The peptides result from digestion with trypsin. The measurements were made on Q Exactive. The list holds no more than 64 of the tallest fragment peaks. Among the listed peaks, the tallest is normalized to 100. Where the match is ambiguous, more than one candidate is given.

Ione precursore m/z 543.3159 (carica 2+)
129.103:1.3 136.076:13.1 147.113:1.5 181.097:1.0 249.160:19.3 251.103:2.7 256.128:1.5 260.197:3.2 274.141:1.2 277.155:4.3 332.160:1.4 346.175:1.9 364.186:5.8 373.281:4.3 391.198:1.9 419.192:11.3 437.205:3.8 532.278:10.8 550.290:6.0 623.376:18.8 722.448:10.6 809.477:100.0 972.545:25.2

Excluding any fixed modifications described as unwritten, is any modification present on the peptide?
Nope.

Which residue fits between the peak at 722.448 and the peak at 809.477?
Measured gap 87.029 versus residue mass 87.032: a match to serine (S).

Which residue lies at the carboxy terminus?
That is lysine (K).

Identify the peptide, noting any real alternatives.
1) LYSVSYLLK (99%)

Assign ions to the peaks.
147.113 = y1 +K, 260.197 = y2 +L, 373.281 = y3 +L, 623.376 = y5 +SY, 722.448 = y6 +V, 809.477 = y7 +S, 972.545 = y8 +Y, 277.155 = b2 +LY, 364.186 = b3 +S, 550.290 = b5 +VS, 129.103 = y1-H2O, 346.175 = b3-H2O, 532.278 = b5-H2O, 249.160 = a2, 251.103 = int. YS, 256.128 = int. SVS-H2O, 274.141 = int. SVS, 437.205 = int. YSVS, 136.076 = immonium Y